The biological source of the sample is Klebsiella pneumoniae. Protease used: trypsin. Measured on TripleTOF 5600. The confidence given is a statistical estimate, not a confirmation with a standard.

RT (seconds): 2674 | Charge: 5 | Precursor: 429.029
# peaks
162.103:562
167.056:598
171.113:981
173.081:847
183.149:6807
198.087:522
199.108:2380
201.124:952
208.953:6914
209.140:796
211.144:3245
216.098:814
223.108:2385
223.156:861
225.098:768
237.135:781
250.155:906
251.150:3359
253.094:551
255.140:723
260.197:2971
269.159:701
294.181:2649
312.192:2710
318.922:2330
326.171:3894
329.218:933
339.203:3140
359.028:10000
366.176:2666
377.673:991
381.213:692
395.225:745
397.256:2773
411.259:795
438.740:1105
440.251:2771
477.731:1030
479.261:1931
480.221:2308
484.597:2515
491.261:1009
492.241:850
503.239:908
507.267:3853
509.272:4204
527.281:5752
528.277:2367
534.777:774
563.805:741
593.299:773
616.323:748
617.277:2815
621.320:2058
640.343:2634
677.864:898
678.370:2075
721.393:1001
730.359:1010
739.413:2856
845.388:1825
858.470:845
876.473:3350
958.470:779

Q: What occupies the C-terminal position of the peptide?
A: Lysine (K).

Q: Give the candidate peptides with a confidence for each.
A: TPLQSYPLDIHHVQDHLK - 99%

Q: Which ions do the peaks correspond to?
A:
| m/z | ion |
|---|---|
| 260.197 | y2 +LK |
| 397.256 | y3 +H |
| 640.343 | y5 +QD |
| 739.413 | y6 +V |
| 876.473 | y7 +H |
| 438.740 | y7++ |
| 507.267 | y8++ +H |
| 563.805 | y9++ +I |
| 621.320 | y10++ +D |
| 677.864 | y11++ +L |
| 484.597 | y12+++ +P |
| 199.108 | b2 +TP |
| 312.192 | b3 +L |
| 440.251 | b4 +Q |
| 527.281 | b5 +S |
| 721.393 | y6-H2O |
| 294.181 | b3-H2O |
| 509.272 | b5-H2O |
| 171.113 | a2 |
| 326.171 | PLD internal |
| 339.203 | PLQ internal |
| 366.176 | DIH internal |
| 479.261 | LDIH internal |
| 480.221 | HVQD internal |
| 503.239 | DIHH internal |

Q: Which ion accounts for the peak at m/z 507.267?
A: The ion observed at m/z 507.267 is y8++. It represents the last 8 residues (HHVQDHLK), charge 2+.

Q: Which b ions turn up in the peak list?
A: b2, b3, b4 and b5.

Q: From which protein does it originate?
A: DNA protection during starvation protein (dps, Q84FI0), residues 102 to 119; it is shared, with other genes numbering 1.